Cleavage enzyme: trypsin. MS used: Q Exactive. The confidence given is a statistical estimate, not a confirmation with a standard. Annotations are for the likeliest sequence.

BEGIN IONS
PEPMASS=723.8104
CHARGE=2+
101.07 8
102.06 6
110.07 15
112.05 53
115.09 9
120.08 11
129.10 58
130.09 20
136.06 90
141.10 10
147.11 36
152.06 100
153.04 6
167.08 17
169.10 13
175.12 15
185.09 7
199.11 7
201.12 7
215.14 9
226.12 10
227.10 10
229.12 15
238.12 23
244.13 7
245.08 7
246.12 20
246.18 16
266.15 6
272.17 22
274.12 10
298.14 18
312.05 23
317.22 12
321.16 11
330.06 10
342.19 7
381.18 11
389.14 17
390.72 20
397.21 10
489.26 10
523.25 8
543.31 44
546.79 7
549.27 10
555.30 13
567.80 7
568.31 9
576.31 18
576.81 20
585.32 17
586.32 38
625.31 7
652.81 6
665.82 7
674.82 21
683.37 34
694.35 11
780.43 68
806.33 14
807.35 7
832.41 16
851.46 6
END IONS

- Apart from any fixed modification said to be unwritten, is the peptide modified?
  Yes, as follows: phosphorylation on S2.

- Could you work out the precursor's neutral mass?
  1445.606 Da, where the mass equals 2 times (m/z − 1.00728).

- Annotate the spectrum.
  y1 +K at 147.11 | y2 +V at 246.18 | y3 +A at 317.22 | y5 +PE at 543.31 | y8 +SSD at 832.41 | y1-H2O at 129.10 | y1-NH3 at 130.09 | y6-NH3 2+ at 321.16 | b3-H3PO4 at 274.12 | b4-H3PO4 at 389.14 | b8-H3PO4 at 806.33 | parent-H3PO4 2+ at 674.82 | imm. E at 102.06 | imm. F at 120.08

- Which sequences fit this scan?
  1) GS(+79.97)FDKSSDPEAVK (confidence 90%)

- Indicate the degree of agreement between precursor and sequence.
  Using the theoretical m/z of 723.8111, one obtains an error of -0.9 ppm.

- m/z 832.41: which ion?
  The signal at m/z 832.41 is annotated y8: the last 8 residues (SSDPEAVK), charge 1+.

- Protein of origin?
  Methionine permease (NCU04942, Q7S3S5), residues 2 to 14.

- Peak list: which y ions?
  y1, y2, y3, y5 and y8.